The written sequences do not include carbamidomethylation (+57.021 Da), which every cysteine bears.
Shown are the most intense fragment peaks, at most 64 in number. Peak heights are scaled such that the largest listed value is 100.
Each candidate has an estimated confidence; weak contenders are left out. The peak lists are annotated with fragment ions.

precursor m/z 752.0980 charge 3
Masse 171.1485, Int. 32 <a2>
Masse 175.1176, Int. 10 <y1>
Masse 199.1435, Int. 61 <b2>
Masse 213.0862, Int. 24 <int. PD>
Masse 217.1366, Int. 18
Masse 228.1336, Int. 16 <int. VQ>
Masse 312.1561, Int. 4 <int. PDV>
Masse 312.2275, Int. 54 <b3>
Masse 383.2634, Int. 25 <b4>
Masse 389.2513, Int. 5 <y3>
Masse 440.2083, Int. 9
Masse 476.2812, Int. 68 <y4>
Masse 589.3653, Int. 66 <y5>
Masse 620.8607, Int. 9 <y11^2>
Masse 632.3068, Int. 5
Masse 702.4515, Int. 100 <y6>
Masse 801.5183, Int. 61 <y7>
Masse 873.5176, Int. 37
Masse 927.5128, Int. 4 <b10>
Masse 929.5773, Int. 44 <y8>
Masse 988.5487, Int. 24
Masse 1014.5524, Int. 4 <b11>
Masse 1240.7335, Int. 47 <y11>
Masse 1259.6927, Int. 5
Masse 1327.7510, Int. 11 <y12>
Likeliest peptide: VVLAPATAGFSPDVQVLLSITR [0.99]
Modified residues: none
Precursor error: -0.5 ppm
Bonds covered: 12 of 21
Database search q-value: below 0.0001
Protein: ABC-type transport auxiliary lipoprotein component domain-containing protein (PP_4911, Q88DB6)
Species: Pseudomonas putida
Neutral mass: 2253.272 Da
Residues whose order the peaks leave open: P5-F10, P12-V14, I20-T21

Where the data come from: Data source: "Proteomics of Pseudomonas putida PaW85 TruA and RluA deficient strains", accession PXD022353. The biological source of the sample is Pseudomonas putida KT2440. The sample: strain: PaW85 (KT2440 isogenic); material: whole cells; genotype: wild type; medium: M9 glucose + casamino acids; time: mid-log phase. The protein sample was treated with trypsin for digestion. The instrument in this experiment was LTQ Orbitrap XL.